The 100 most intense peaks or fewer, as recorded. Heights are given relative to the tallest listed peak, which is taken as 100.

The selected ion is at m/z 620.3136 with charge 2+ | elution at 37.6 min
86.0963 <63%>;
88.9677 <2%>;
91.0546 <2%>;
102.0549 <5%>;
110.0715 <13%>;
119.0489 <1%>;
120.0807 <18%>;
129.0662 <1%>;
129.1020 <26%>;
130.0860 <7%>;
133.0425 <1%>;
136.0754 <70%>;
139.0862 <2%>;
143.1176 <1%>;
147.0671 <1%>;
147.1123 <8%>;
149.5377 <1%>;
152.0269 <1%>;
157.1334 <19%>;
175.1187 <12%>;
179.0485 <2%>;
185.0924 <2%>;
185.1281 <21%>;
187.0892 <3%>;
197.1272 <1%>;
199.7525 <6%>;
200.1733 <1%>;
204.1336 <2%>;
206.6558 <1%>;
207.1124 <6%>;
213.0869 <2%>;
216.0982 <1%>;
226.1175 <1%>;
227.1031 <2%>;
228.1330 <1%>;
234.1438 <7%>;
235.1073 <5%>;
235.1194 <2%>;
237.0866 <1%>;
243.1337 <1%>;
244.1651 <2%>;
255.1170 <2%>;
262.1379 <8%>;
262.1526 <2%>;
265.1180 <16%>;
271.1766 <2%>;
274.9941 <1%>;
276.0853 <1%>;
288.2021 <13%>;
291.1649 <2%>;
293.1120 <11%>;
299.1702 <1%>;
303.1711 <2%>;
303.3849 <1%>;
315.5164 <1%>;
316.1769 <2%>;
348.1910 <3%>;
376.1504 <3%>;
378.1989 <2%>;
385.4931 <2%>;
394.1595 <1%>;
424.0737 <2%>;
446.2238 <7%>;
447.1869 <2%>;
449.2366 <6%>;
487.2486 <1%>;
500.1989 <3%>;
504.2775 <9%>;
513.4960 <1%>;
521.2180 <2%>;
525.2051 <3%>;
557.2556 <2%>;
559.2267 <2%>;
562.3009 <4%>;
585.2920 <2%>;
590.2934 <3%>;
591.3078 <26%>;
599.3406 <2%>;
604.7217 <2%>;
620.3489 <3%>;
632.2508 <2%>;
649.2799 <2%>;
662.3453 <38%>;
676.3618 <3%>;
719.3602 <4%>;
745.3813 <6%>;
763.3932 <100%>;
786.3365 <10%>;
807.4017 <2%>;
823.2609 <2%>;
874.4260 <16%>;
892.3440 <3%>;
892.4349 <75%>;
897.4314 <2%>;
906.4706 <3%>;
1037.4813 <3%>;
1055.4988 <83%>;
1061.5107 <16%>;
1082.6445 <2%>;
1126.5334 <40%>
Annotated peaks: immonium L/I 86.10 | immonium E 102.05 | immonium Y 136.08 | a2 157.13 | y1 175.12 | b2 185.13 | internal AY-CO 207.11 | internal AY 235.11 | internal EL 243.13 | internal YE-CO 265.12 | y2-NH3 271.18 | y2 288.20 | internal YE 293.11 | b3 348.19 | internal YET-H2O 376.15 | internal YET 394.16 | y4-NH3 487.25 | y4 504.28 | y5 591.31 | y6 662.35 | y7-H2O 745.38 | y7 763.39 | y8-H2O 874.43 | y8 892.43 | y9-H2O 1037.48 | y9 1055.50 | y10 1126.53
Peptide call: IAYETASSELR
Estimated probability: 99%
Lower-ranked matches: none
Mods: none
Elemental formula: C53H86N14O20
Monoisotopic mass: 1238.6143 Da
Mass error: -1.3 ppm
Order not fixed by the main ion series: S8-E9

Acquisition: Species of origin: Schistosoma mansoni. Reanalysis of shotgun proteomics data from dissected esophageal fragments of adult Schistosoma mansoni worms, aimed at characterising esophageal gland proteins (such as MEG proteins) as potential vaccine antigens. The original design compared esophageal fragments with the posterior male body as a reference proteome. Sample details: material: esophageal fragment of adult worm; time: adult, 45 days after mouse infection. The enzyme used for digestion was trypsin. Spectrometer: Q Exactive HF.